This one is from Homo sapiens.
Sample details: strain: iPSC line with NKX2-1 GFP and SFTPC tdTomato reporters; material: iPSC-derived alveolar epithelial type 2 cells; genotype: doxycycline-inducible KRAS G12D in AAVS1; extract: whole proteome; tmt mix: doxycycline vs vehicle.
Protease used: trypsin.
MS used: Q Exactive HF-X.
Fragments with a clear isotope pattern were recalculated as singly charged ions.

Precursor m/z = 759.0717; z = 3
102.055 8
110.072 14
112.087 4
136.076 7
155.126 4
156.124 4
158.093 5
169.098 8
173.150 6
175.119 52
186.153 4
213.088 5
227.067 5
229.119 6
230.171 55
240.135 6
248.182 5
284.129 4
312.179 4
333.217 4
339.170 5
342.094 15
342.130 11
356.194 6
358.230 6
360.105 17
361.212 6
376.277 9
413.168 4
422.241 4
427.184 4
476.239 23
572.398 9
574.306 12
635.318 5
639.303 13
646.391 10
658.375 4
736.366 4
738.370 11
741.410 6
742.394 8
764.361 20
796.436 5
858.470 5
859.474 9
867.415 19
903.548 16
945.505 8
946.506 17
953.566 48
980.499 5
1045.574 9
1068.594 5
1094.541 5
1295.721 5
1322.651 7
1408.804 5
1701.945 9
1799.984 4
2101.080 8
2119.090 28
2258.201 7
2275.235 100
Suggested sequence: [TMT6plex]-MDYVEINIDHK[TMT6plex]FHR
Confidence in the match: 99%
Chemical formula: C97[13C]8H161N25[15N]2O27S
Calculated monoisotopic mass: 2274.1985 Da
Precursor error: -2.3 ppm
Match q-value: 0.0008
Measured neutral mass: 2274.193 Da
Order not fixed by the main ion series: H10-F12
Assigned peaks:
whole tag	230.171
y1	175.119
y5	953.566
b2	476.239
b5	867.415
immonium H	110.072
b3	639.303
b4	738.370
immonium E	102.055
immonium Y	136.076
b9	1322.651
b1	361.212
y9	1408.804
y8	1295.721
b6	980.499
y6	1068.594
y1-NH3	158.093
b7	1094.541
y12	1799.984
y2	312.179
a1	333.217
immonium R-NH3	112.087